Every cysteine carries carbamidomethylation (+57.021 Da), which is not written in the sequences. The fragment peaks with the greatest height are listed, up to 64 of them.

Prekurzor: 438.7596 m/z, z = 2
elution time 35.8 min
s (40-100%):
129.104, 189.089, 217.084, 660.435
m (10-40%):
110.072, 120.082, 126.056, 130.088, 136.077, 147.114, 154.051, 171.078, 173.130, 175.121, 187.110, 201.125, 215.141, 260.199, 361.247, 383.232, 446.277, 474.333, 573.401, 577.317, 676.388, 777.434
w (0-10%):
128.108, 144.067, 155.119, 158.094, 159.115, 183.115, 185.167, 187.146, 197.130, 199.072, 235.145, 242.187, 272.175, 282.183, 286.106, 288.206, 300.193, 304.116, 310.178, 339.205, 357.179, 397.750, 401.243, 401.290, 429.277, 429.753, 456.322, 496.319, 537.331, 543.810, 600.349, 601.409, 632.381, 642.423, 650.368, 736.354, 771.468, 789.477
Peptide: SESVLTLK
ID confidence: near certain, 99%
Other possibilities: none found
Mass error: +9.4 ppm | Intensity explained: 57% | Precursor neutral mass: 875.505 Da | Stretches of unproven order: none
Annotation: {"129.104": "y1-H2O", "130.088": "y1-NH3", "147.114": "y1", "159.115": "internal SV-CO", "187.110": "internal SV", "187.146": "internal LT-CO", "189.089": "a2", "197.130": "internal LT-H2O", "199.072": "b2-H2O", "215.141": "internal LT", "217.084": "b2", "242.187": "y2-H2O", "260.199": "y2", "282.183": "internal SVL-H2O", "286.106": "b3-H2O", "300.193": "internal SVL", "304.116": "b3", "361.247": "y3", "401.243": "internal SVLT", "429.753": "p-H2O 2+", "456.322": "y4-H2O", "474.333": "y4", "573.401": "y5", "642.423": "y6-H2O", "660.435": "y6", "771.468": "y7-H2O", "789.477": "y7"}

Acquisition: Source organism: Homo sapiens. Precursors were fragmented using HCD.